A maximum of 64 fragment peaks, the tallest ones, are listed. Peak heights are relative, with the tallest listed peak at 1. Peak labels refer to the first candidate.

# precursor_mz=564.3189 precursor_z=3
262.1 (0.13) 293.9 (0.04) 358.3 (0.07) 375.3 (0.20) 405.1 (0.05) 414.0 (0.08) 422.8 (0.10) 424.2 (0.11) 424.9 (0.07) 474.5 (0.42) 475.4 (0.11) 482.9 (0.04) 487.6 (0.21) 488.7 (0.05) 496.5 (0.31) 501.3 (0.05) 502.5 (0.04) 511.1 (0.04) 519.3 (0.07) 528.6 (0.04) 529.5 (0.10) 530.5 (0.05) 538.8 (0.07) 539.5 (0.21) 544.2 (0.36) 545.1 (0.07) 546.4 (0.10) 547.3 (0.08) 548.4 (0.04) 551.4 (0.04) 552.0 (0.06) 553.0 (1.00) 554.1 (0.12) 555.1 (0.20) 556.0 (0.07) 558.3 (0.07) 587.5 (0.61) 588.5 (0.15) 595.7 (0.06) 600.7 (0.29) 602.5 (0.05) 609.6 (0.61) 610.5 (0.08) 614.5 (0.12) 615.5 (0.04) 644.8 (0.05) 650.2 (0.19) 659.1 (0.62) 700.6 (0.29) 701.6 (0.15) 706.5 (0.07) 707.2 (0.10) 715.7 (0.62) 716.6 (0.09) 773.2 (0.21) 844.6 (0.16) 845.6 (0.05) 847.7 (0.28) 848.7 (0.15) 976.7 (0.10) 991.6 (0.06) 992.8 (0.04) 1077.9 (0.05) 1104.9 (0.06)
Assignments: 375.3 = y3; 474.5 = y4; 587.5 = y5; 700.6 = y6; 847.7 = y7; 424.2 = y7^2; 976.7 = y8; 1077.9 = y9; 539.5 = y9^2; 501.3 = b4; 614.5 = b5; 844.6 = b7; 422.8 = b7^2; 991.6 = b8; 496.5 = b8^2; 553.0 = b9^2; 609.6 = b10^2; 659.1 = b11^2; 715.7 = b12^2; 773.2 = b13^2; 414.0 = b7-H2O^2; 487.6 = b8-H2O^2; 544.2 = b9-H2O^2; 600.7 = b10-H2O^2; 650.2 = b11-H2O^2; 706.5 = b12-H2O^2; 475.4 = y4 13C; 588.5 = y5 13C; 615.5 = b5 13C; 701.6 = y6 13C; 845.6 = b7 13C; 848.7 = y7 13C; 992.8 = b8 13C
Peptide call: TRNELTEFLLVLDK, confident
PTMs: none
Theoretical neutral mass: 1689.9301 Da
Matched intensity: 79%
Backbone bonds with an ion: 10 of 13
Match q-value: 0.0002
Precursor neutral mass: 1689.935 Da
Order taken from the database: T1-E4

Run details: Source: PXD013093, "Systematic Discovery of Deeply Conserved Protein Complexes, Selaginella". Organism of origin: Selaginella moellendorffii. Recorded for this sample: run type: fraction series; material: green tissue; extract: native protein extract, size exclusion chromatography; fraction: SEC fraction 05. Digestion enzyme: trypsin. Spectra from Orbitrap Fusion Lumos. Fragment masses are of low resolution, good to about 0.5 m/z.